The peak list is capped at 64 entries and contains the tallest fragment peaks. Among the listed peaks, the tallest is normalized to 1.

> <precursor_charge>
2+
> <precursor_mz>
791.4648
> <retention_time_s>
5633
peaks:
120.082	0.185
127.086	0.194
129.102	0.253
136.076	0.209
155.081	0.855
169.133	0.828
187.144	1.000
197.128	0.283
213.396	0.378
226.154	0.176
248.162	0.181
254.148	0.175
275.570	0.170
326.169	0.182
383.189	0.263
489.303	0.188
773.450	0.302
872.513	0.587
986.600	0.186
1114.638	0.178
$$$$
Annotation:
y2 +TK	248.162
y5 +AGI	489.303
y8 +VAN	773.450
y9 +V	872.513
y11 +EI	1114.638
y1-H2O	129.102
b2-H2O	197.128
b3-H2O	254.148
a2	187.144
int(GP-CO)	127.086
int(GP)	155.081
int(PVE)	326.169
int(GPVE)	383.189
Candidate: TLGPVEIVVANAGITK
Estimated confidence: 0.90
Mods: none
Formula: C71H124N18O22
Calculated monoisotopic mass: 1580.9138 Da
Intensity explained: 69%
Cleavages seen: 5 of 15
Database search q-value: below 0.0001
Observed mass: 1580.915 Da
Residues the ladder does not order: T1-V5, E6-I7, V9-N11, A12-I14, T15-K16

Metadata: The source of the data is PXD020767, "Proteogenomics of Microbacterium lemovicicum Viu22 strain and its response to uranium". Derived from Microbacterium sp. LEw-1055. Sample conditions: strain: Viu22. For digestion, trypsin was used. Data acquired on Q Exactive HF.